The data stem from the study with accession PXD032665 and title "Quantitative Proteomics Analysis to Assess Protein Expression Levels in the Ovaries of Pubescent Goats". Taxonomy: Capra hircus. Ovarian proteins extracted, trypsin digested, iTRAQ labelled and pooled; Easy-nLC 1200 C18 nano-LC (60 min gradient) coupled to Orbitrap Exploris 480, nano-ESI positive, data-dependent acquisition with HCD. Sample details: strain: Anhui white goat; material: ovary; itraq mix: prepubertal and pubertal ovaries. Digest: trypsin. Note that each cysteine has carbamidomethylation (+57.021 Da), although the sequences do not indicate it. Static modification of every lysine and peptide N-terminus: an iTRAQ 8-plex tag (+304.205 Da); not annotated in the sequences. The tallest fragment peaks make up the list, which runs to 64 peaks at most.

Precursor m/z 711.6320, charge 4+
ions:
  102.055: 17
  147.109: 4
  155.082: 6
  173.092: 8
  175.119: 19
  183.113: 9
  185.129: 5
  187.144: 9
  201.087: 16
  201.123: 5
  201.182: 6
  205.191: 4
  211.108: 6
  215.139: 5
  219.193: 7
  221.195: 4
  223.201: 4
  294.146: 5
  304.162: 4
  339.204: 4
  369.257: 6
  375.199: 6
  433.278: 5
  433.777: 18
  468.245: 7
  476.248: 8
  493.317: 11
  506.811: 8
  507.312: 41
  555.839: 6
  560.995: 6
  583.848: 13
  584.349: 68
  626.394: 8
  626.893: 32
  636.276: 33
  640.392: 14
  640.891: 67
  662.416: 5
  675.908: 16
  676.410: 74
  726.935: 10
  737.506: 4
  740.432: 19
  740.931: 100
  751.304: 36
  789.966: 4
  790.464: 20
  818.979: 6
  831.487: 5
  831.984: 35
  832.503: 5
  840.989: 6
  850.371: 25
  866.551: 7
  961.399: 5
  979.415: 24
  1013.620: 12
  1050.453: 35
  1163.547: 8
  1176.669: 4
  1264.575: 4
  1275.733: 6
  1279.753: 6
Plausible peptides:
- KEFPGLAEVTIAEVDCTAER (near certain)
Molecular formula: C110[13C]14H203N31[15N]2O40S
Precursor error: -0.3 ppm
Matched intensity: 77%
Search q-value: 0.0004
Fragment matches: 102.055: immonium E | 155.082: int PG | 173.092: int TA | 175.119: y1 | 183.113: int VT-H2O | 185.129: int LA | 187.144: int TI-CO | 201.087: int AE | 201.123: int VT | 215.139: int TI | 304.162: y2 | 339.204: int PGLA | 369.257: b1++ | 375.199: y3 | 433.777: b2++ | 468.245: int PGLAE | 476.248: y4 | 507.312: b3++ | 555.839: b4++ | 584.349: b5++ | 636.276: y5 | 640.891: b6++ | 676.410: b7++ | 737.506: b1 | 740.931: b8++ | 751.304: y6 | 790.464: b9++ | 831.984: b10-H2O++ | 840.989: b10++ | 850.371: y7 | 866.551: b2 | 961.399: y8-H2O | 979.415: y8 | 1013.620: b3 | 1050.453: y9 | 1163.547: y10 | 1264.575: y11